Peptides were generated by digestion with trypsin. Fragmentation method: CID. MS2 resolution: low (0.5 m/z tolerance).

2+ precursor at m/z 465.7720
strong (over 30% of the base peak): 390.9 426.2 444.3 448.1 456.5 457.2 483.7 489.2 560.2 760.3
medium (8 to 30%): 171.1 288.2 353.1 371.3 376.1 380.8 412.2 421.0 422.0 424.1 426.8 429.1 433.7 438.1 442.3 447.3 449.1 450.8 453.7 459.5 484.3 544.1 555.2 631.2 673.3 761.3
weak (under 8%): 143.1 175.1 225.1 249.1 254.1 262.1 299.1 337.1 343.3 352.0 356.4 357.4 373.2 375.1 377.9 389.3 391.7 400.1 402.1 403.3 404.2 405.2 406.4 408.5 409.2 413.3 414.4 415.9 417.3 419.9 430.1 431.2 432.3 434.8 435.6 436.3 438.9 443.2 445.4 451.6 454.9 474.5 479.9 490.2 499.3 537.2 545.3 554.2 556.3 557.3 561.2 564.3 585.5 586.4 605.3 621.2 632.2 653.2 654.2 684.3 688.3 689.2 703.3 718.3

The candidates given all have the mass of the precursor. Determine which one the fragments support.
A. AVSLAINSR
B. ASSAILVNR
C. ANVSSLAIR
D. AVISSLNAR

Final answer: A, AVSLAINSR. Series b and y, matched ions: 14 for A, 3 for B, 5 for C and 7 for D.

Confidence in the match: 99%
Fragment matches: {"143.1": "a(2)", "171.1": "b(2)", "175.1": "y(1)", "262.1": "y(2)", "353.1": "b(4)-H2O", "371.3": "b(4)", "376.1": "y(3)", "380.8": "y(7)(2+)", "424.1": "b(5)-H2O", "442.3": "b(5)", "443.2": "b(5)+i", "456.5": "p-H2O(2+)", "489.2": "y(4)", "490.2": "y(4)+i", "555.2": "b(6)", "556.3": "b(6)+i", "560.2": "y(5)", "561.2": "y(5)+i", "673.3": "y(6)", "760.3": "y(7)", "761.3": "y(7)+i"}